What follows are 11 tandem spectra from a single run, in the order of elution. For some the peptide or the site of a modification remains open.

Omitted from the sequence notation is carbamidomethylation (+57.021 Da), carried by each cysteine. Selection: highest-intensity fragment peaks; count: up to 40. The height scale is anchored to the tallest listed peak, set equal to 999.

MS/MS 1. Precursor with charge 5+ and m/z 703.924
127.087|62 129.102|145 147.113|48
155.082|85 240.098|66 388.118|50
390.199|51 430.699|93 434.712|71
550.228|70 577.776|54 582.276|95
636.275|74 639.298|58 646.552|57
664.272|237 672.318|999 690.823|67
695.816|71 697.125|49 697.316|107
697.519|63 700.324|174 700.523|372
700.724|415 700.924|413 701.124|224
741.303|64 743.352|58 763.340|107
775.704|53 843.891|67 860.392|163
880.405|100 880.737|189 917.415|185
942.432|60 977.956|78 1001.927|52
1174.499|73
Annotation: y1 (147.113) | y3 (390.199) | y4 (550.228) | y5 (664.272) | y6 (763.340) | y7 (860.392) | y7^2 (430.699) | y8 (917.415) | y10 (1174.499) | y11^2 (636.275) | y1-H2O (129.102) | b2-NH3 (240.098) | b6-NH3 (741.303) | b7-H2O^2 (434.712) | precursor-H2O^5 (700.324) | precursor-NH3^5 (700.523) | precursor-NH3^5 iso1 (700.724) | precursor-NH3^5 iso2 (700.924) | precursor-NH3^5 iso3 (701.124)
Sequence: QQEKEDKDEKKKGEDEDKGPPCGPVNCNEK
Estimated confidence: high, 90%
Theoretical neutral mass: 3514.5940 Da
Matched intensity: 55%
Backbone bonds with an ion: 9 of 29
Measured neutral mass: 3514.584 Da

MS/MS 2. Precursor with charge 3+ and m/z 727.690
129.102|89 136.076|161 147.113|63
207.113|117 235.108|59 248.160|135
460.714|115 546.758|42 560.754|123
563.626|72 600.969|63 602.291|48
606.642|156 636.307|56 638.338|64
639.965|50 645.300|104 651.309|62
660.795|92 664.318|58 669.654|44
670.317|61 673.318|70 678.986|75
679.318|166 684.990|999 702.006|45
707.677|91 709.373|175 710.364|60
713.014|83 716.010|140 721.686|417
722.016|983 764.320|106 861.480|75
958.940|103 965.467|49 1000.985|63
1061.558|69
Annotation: y1 (147.113) | y2 (248.160) | y7 (861.480) | y9 (1061.558) | y12^2 (709.373) | y15^3 (606.642) | b2 (235.108) | b6 (764.320) | b7^2 (460.714) | b9^2 (560.754) | b11^2 (660.795) | y1-H2O (129.102) | y16-NH3^2 (965.467) | y17-NH3^2 (1000.985) | b16-NH3^2 (958.940) | a2 (207.113) | precursor-H2O^3 (721.686) | precursor-NH3^3 (722.016) | Imm-Y (136.076)
Sequence: YAEERDRAEAEAREKETK
Estimated confidence: high, 90%
Theoretical neutral mass: 2180.0458 Da
Matched intensity: 56%
Backbone bonds with an ion: 8 of 17
Measured neutral mass: 2180.048 Da

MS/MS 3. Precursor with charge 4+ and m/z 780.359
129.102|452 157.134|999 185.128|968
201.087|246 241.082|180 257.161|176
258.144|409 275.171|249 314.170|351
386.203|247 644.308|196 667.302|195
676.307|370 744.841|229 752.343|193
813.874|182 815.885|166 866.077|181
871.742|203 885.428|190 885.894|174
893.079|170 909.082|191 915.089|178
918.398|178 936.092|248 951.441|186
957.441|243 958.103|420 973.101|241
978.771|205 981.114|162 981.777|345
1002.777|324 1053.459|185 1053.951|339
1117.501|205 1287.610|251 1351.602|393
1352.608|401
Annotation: y2 (275.171) | y11 (1351.602) | y11^2 (676.307) | y12^2 (744.841) | y19^2 (1053.459) | y20^2 (1117.501) | y26^3 (978.771) | b2 (185.128) | b3 (314.170) | b8 (885.428) | b16^2 (815.885) | y1-H2O (129.102) | y2-H2O (257.161) | y2-NH3 (258.144) | y3-H2O (386.203) | y11-CH4SO (1287.610) | y11-CH4SO^2 (644.308) | y11-H2O^2 (667.302) | a2 (157.134) | AE internal (201.087) | y11 iso1 (1352.608)
Sequence: LAEEENKAKAEASSGDHPTDTEM(ox)KEEQK
Estimated confidence: high, 90%
Theoretical neutral mass: 3117.4044 Da
Matched intensity: 62%
Backbone bonds with an ion: 7 of 27
Measured neutral mass: 3117.407 Da

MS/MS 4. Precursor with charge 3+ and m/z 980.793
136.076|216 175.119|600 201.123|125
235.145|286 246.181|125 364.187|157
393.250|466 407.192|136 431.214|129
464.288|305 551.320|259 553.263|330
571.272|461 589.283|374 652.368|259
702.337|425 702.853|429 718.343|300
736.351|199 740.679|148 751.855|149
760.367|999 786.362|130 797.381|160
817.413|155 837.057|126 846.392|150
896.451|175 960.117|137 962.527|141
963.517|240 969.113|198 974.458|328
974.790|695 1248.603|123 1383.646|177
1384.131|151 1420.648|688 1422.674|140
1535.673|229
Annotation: y1 (175.119) | y7 (797.381) | y8 (896.451) | y12 (1248.603) | y13^2 (702.853) | y14^2 (760.367) | b3 (364.187) | b11 (1420.648) | b12 (1535.673) | b13^2 (846.392) | y14-NH3^2 (751.855) | a2 (235.145) | precursor-H2O^3 (974.458) | precursor-NH3^3 (974.790) | SGYV internal (407.192) | Imm-Y (136.076)
Sequence: VYTLNEDRQWDDRGTGHVSSGYVER as its M+1 isotope
Estimated confidence: high, 90%
Theoretical neutral mass: 2938.3594 Da
Matched intensity: 50%
Backbone bonds with an ion: 7 of 24
Measured neutral mass: 2939.357 Da (M+1 peak)

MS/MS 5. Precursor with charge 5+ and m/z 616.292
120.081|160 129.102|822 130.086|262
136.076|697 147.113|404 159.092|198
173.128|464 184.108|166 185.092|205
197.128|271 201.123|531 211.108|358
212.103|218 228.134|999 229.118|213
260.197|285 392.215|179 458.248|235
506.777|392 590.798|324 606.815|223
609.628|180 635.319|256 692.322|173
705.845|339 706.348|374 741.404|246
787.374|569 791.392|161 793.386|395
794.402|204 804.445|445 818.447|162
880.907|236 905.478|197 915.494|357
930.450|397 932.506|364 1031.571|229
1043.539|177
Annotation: y1 (147.113) | y2 (260.197) | y5 (635.319) | y6 (706.348) | y7 (793.386) | y8 (930.450) | y9 (1043.539) | y10^2 (590.798) | y12^2 (705.845) | y13^2 (787.374) | b2 (228.134) | y1-H2O (129.102) | y1-NH3 (130.086) | b2-NH3 (211.108) | ID-CO internal (201.123) | ID internal (229.118) | Imm-F (120.081) | Imm-Y (136.076)
Sequence: VQIDTFKENENGEYTEHLHSASCQIK
Estimated confidence: moderate, 80%
Alternative assignments: VQIDTFKQNEN(deam)GEYTEHLHSASCQIK, very low, 5%
Measured neutral mass: 3076.424 Da

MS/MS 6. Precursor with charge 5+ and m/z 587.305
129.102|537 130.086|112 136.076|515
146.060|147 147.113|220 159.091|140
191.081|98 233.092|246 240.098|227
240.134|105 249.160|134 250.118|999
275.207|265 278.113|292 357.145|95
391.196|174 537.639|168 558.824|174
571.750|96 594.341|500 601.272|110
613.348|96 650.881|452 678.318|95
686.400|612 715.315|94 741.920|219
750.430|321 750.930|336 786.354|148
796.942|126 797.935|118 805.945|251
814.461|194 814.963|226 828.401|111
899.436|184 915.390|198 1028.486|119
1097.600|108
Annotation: y1 (147.113) | y2 (275.207) | y9^2 (558.824) | y10^2 (594.341) | y11^2 (650.881) | y12^2 (686.400) | y13^2 (750.430) | y14^2 (814.461) | b2 (278.113) | b3 (391.196) | y1-H2O (129.102) | y1-NH3 (130.086) | y13-NH3^2 (741.920) | y14-NH3^2 (805.945) | a2 (250.118) | WREE internal (601.272) | Imm-Y (136.076) | Imm-W (159.091) | y13^2 iso1 (750.930) | y14^2 iso1 (814.963)
Sequence: NYLWREENAEQQALAAKREDLEKK
Estimated confidence: high, 90%
Theoretical neutral mass: 2931.4839 Da
Matched intensity: 71%
Backbone bonds with an ion: 10 of 23
Measured neutral mass: 2931.489 Da

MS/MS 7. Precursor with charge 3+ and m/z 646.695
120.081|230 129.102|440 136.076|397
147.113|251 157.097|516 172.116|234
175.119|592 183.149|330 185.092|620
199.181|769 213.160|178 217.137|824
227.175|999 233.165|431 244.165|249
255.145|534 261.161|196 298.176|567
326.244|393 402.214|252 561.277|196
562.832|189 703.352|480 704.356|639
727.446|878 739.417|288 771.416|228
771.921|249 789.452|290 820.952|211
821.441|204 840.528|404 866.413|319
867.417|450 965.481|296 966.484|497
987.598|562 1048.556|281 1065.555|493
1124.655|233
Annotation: y1 (175.119) | y6 (727.446) | y7 (840.528) | y8 (987.598) | y9 (1124.655) | y9^2 (562.832) | y13^2 (771.416) | y14^2 (820.952) | b2 (185.092) | b3 (298.176) | y13-CH4SO^2 (739.417) | a2 (157.097) | Imm-F (120.081) | y13^2 iso1 (771.921)
Sequence: SPLVAAM(ox)QHFLPVLKDR
Estimated confidence: very high, 99%
Theoretical neutral mass: 1937.0557 Da
Matched intensity: 35%
Backbone bonds with an ion: 8 of 16
Measured neutral mass: 1937.063 Da

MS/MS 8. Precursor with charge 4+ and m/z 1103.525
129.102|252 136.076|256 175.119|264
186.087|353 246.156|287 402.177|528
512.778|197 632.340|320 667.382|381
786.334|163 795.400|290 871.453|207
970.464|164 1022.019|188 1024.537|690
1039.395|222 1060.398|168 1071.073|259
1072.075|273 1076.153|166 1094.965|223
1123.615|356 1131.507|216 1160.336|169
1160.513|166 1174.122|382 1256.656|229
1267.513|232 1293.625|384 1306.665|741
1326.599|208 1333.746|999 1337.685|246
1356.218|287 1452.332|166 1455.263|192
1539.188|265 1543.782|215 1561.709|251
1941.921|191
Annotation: y1 (175.119) | y2 (246.156) | y5 (632.340) | y6 (795.400) | y8 (1024.537) | y8^2 (512.778) | y9 (1123.615) | y11 (1333.746) | y11^2 (667.382) | y20^2 (1174.122) | b2 (186.087) | b13^2 (786.334) | b26^2 (1539.188) | y18-H2O^2 (1072.075) | b4-H2O (402.177) | Imm-Y (136.076)
Sequence: ANFSLPEKCDYMDEVTYGELEKEEAQPIVTKYKEEAR as its M+1 isotope
Estimated confidence: high, 85%
Alternative assignments: ANFSLPEKCDYMDEVTYGELEKEEAQ(deam)PIVTKYKEEAR, very low, 5%
Theoretical neutral mass: 4409.0719 Da
Matched intensity: 51%
Backbone bonds with an ion: 10 of 36
Measured neutral mass: 4410.071 Da (M+1 peak)

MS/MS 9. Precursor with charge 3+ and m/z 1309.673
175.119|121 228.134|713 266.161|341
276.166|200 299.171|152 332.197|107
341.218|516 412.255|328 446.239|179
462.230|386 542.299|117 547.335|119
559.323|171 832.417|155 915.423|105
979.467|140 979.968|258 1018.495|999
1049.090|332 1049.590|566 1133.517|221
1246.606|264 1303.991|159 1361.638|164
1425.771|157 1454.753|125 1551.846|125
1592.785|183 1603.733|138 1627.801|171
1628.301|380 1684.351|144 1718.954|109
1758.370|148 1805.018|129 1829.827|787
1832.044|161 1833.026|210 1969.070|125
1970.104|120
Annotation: y1 (175.119) | y2 (276.166) | y4 (462.230) | y8 (832.417) | y9 (1018.495) | y10 (1133.517) | y11 (1246.606) | y12 (1361.638) | y14 (1603.733) | y16 (1829.827) | y16^2 (915.423) | y17^2 (979.467) | y28^2 (1627.801) | y29^2 (1684.351) | b2 (228.134) | b3 (341.218) | b4 (412.255) | b5 (559.323) | b17 (1969.070) | b18^2 (1049.090) | b25^2 (1454.753) | b5-NH3 (542.299) | HK internal (266.161) | NLA internal (299.171) | LAF internal (332.197) | NLAF internal (446.239) | PALHK internal (547.335) | y17^2 iso1 (979.968) | b18^2 iso1 (1049.590) | y28^2 iso1 (1628.301)
Sequence: LNLAFIANLFNRYPALHKPENQDIDWGALEGETR as its M+1 isotope
Estimated confidence: high, 90%
Theoretical neutral mass: 3924.9911 Da
Matched intensity: 85%
Backbone bonds with an ion: 16 of 33
Measured neutral mass: 3925.997 Da (M+1 peak)

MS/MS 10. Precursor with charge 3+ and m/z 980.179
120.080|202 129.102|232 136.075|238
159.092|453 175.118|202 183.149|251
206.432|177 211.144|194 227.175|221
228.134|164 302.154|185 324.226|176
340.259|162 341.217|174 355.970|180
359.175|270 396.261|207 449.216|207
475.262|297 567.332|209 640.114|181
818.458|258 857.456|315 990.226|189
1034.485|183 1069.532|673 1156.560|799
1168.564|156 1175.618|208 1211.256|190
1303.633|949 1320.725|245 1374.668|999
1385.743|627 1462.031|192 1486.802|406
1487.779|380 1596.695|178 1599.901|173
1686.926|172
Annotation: y1 (175.118) | y7 (857.456) | y9 (1069.532) | y10 (1156.560) | y11 (1303.633) | y12 (1374.668) | y13 (1487.779) | b13 (1320.725) | b16^2 (818.458) | GIG internal (228.134) | IGM internal (302.154) | IGIG internal (341.217) | GIGM internal (359.175) | PKIG internal (396.261) | Imm-F (120.080) | Imm-Y (136.075)
Sequence: PVTDRAN(deam)PKIGIGMLAFSPDSYFLATR
Estimated confidence: high, 85%
Alternative assignments: something unlisted, very low, 15%
Theoretical neutral mass: 2937.5059 Da
Matched intensity: 53%
Backbone bonds with an ion: 8 of 26
Measured neutral mass: 2937.515 Da

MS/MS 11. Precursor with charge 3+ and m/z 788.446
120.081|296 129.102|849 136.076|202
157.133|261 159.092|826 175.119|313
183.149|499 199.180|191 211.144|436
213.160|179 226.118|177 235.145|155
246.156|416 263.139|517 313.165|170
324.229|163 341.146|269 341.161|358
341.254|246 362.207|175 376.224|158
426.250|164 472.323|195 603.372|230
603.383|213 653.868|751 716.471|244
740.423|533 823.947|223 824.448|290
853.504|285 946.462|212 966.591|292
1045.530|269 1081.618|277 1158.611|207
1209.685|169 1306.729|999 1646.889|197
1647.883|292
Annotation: y1 (175.119) | y2 (246.156) | y4 (472.323) | y6 (740.423) | y7 (853.504) | y8 (966.591) | y9 (1081.618) | y10 (1209.685) | y11 (1306.729) | y11^2 (653.868) | y14 (1646.889) | y14^2 (823.947) | b3 (341.254) | b5 (603.383) | b6 (716.471) | b3-NH3 (324.229) | LP-CO internal (183.149) | LP internal (211.144) | LV internal (213.160) | PQ internal (226.118) | VY-CO internal (235.145) | VY internal (263.139) | PQD internal (341.146) | PGW internal (341.161) | VYV internal (362.207) | LVY internal (376.224) | Imm-Y (136.076) | Imm-W (159.092) | y14^2 iso1 (824.448) | y14 iso1 (1647.883)
Sequence: KLVYVLPGWPQDLLHMLLAR as its M+1 isotope
Estimated confidence: high, 90%
Theoretical neutral mass: 2361.3395 Da
Matched intensity: 78%
Backbone bonds with an ion: 12 of 19
Measured neutral mass: 2362.316 Da (M+1 peak)

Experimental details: This sample is of Homo sapiens origin. Experimental condition: clinical group: histologically normal; time: fetal; material: ovary; extract: basic reversed-phase peptide fractionation; method: basic reversed-phase fractionation, LTQ Orbitrap Elite; fraction: 04. Enzyme used for proteolysis: trypsin. Peptide fragmentation: HCD.